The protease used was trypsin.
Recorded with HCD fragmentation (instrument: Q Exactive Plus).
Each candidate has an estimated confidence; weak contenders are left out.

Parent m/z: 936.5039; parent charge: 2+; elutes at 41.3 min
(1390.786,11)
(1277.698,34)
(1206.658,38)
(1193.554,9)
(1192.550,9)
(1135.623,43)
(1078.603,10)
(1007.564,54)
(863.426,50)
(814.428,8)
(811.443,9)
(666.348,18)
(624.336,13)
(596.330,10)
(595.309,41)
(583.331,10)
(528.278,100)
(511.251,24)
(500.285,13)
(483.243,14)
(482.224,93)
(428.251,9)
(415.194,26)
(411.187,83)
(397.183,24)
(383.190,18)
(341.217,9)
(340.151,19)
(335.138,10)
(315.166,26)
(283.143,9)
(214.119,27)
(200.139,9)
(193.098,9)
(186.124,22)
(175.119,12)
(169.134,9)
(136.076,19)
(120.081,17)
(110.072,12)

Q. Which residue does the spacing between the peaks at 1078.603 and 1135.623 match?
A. Spacing 57.020 -> glycine (G), residue mass 57.021.

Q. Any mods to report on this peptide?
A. Yes. Modification list: cyclisation to pyroglutamate on the N-terminus.

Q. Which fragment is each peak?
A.
175.119,y1+ +R
583.331,y5+
811.443,y7+ +VE
1007.564,y9+ +PV
1078.603,y10+ +A
1135.623,y11+ +G
1206.658,y12+ +A
1277.698,y13+ +A
1390.786,y14+ +L
340.151,b3+ +[-17.0265]-QID
411.187,b4+ +A
482.224,b5+ +A
595.309,b6+ +L
666.348,b7+ +A
383.190,a4+
110.072,immonium H

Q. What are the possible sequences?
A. {"[-17.0265]-QIDAALAAGAPVVELHTGR": "confident, 99%"}

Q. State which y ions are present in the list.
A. y1, y5, y7, y9, y10, y11, y12, y13 and y14.

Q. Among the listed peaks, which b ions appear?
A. b3, b4, b5, b6 and b7.